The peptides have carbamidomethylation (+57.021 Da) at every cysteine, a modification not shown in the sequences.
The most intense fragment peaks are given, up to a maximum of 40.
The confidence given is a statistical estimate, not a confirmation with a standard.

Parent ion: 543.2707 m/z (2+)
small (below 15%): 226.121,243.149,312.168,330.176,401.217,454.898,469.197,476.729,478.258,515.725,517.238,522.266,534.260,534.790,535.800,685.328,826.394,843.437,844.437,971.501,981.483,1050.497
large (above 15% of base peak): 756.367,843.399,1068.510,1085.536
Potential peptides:
- NKSAYFAER (confidence 99%)
Modified residues: none
Share of listed intensity explained: 76%
Bond coverage: 5 of 8
Protein: Annexin A4 (ANXA4, P13214)
Neutral mass: 1084.527 Da
Order not fixed by the main ion series: F6-R9
Peak identities: 522.266 = y4, 685.328 = y5 +Y, 756.367 = y6 +A, 843.399 = y7 +S, 971.501 = y8 +K, 243.149 = b2 +NK, 330.176 = b3 +S, 401.217 = b4 +A, 226.121 = b2-NH3, 312.168 = b3-H2O, 534.260 = precursor-H2O²⁺, 1085.536 = precursor

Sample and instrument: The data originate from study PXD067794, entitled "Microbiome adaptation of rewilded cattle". The analysed material came from Bos taurus. Conditions of this sample: material: feces; setting: rewilded free-ranging herd, forest and coastal foraging; extract: microbial cell protein, in-gel tryptic digest. Proteolytic enzyme: trypsin. Tandem mass spectra were obtained on timsTOF Pro.